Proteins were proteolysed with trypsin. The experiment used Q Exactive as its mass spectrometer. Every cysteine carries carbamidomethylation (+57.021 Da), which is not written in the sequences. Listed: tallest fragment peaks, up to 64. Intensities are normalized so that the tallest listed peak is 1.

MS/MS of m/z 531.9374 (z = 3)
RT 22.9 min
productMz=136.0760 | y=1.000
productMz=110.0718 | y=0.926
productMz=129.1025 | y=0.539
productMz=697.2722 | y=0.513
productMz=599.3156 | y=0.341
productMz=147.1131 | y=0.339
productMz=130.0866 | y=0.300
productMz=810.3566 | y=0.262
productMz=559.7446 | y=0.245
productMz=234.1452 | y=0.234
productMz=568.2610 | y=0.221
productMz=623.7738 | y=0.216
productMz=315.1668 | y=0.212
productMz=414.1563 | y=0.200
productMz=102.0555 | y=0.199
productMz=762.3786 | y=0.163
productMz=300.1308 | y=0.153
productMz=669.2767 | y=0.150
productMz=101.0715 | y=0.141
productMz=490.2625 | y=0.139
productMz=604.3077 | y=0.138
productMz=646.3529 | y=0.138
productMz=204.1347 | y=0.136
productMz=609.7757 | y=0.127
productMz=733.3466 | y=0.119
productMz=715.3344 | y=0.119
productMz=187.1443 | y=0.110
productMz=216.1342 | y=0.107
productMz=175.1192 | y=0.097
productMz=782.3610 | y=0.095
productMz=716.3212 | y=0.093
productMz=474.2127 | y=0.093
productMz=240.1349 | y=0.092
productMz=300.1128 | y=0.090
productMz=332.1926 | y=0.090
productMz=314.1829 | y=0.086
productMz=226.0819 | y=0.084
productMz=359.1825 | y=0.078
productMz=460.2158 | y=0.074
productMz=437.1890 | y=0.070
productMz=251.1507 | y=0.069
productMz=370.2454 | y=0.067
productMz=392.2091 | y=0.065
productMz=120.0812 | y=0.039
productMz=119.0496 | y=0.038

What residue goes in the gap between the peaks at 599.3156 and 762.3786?
With a residue mass of 163.0633, tyrosine (Y) matches the gap of 163.0630.

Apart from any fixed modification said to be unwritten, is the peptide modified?
No.

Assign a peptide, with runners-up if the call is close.
KQINDYVENGTQGK (0.99)

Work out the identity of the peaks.
immonium Y at 136.0760; y1-H2O at 129.1025; b5 at 599.3156; y1 at 147.1131; y1-NH3 at 130.0866; y3-NH3 at 315.1668; immonium E at 102.0555; b6 at 762.3786; immonium Q at 101.0715; y5 at 490.2625; y6 at 604.3077; y2 at 204.1347; y7 at 733.3466; y7-H2O at 715.3344; y7-NH3 at 716.3212; b2-NH3 at 240.1349; y3 at 332.1926; y3-H2O at 314.1829; b3 at 370.2454

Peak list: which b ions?
b3, b5 and b6.

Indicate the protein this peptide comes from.
Alpha-1-antitrypsin (Spi2-13, B5BV12), residues 182 to 195; the same sequence is also encoded elsewhere (other genes: 1).

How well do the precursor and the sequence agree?
Error in ppm: +6.8 (calculated m/z 531.9338).

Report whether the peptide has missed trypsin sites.
1, after K1.